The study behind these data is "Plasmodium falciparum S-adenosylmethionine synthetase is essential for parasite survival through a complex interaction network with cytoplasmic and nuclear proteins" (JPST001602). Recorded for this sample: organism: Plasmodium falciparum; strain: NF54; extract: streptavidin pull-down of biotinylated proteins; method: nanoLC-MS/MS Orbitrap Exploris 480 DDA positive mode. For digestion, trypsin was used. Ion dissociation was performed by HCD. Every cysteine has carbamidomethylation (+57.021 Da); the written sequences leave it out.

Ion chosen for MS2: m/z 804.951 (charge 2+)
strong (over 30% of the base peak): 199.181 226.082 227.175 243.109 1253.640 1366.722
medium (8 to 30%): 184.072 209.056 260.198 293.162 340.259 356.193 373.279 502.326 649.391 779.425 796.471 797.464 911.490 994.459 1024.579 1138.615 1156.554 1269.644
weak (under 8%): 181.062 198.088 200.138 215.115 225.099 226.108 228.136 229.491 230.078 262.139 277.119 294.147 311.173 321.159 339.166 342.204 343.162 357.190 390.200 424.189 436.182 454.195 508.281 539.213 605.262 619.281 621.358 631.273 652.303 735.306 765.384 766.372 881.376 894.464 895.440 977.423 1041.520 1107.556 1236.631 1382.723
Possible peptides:
  LLLIDFDGTLFVDK (99%)
Modified residues: none
Calculated monoisotopic mass: 1607.8811 Da
Matched intensity: 24%
Bond coverage: 9 of 13
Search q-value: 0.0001
Measured neutral mass: 1607.887 Da
Annotated peaks: a2 199.181, b2 227.175, y2 262.139, b3 340.259, int LID 342.204, y4 508.281, y5 621.358, y7 779.425, y8 894.464, y9 1041.520, y10 1156.554, y11 1269.644, y12 1382.723
Likely co-fragmented peptide: NQLDNLDFFELLK, 2+, precursor 804.92. Ions: b2 243.109, y2 260.198, b3 356.193, y3 373.279, y4 502.326, y5 649.391, y7 911.490, y9 1138.615, y10 1253.640, y11 1366.722